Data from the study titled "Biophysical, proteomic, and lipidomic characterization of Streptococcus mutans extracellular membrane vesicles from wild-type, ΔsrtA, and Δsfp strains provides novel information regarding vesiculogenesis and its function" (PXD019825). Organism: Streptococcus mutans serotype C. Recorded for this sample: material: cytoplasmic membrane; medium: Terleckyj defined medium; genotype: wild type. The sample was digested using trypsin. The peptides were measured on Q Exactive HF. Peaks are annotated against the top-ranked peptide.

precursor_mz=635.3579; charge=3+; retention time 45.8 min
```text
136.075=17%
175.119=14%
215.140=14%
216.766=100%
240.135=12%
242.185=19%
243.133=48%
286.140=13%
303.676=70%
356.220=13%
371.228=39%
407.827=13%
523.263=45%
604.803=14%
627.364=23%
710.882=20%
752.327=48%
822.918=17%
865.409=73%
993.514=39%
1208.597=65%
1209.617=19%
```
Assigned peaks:
175.119,y1
215.140,int EI-CO
242.185,b2
243.133,int EI
356.220,int EII
371.228,b3
523.263,y4
604.803,y10^2
710.882,y12^2
752.327,y6
865.409,y7
993.514,y8
1208.597,y10
Leading candidate: LKEIIVSQKLNDSNFR (prob. 99%)
Modifications: none
Formula: C84H142N24O26
Theoretical neutral mass: 1903.0527 Da
Bond coverage: 9 of 15
Organism: Streptococcus mutans
Observed mass: 1903.052 Da
Order taken from the database: L1-K2, I5-V6, S7-Q8, N11-D12, S13-F15